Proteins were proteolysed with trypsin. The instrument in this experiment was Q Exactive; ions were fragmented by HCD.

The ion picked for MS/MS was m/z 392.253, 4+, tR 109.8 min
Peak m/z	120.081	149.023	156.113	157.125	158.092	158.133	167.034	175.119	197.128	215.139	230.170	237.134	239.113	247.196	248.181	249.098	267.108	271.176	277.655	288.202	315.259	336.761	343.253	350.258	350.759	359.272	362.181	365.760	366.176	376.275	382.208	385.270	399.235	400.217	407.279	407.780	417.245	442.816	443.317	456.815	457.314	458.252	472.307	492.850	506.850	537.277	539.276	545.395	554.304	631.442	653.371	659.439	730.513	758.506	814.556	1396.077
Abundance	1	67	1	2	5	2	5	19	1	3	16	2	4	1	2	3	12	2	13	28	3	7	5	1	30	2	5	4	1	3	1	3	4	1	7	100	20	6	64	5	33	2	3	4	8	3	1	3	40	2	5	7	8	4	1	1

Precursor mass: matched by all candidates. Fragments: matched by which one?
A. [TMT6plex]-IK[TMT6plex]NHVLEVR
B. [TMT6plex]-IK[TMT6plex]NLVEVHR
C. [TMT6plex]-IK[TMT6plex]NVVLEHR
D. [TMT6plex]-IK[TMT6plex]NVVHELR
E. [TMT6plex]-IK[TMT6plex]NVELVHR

Option D, [TMT6plex]-IK[TMT6plex]NVVHELR. Per candidate, the matched b and y ions number 5 for A, 5 for B, 10 for C, 12 for D and 7 for E.

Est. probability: 99%
Peak assignments: 407.780: b_3(2+), 554.304: y_4, 457.314: b_4(2+), 350.759: b_2(2+), 288.202: y_2, 417.245: y_3, 175.119: y_1, 230.170: cleaved tag, 277.655: y_4(2+), 267.108: internal-HE, 506.850: b_5(2+), 653.371: y_5, 343.253: b_1, 158.092: y_1-17, 239.113: internal-HE-28, 399.235: y_3-18, 537.277: y_4-17, 249.098: internal-HE-18, 315.259: a_1, 472.307: internal-K[TMT6plex]N, 271.176: y_2-17, 237.134: internal-VH, 814.556: b_3, 366.176: internal-VHE, 400.217: y_3-17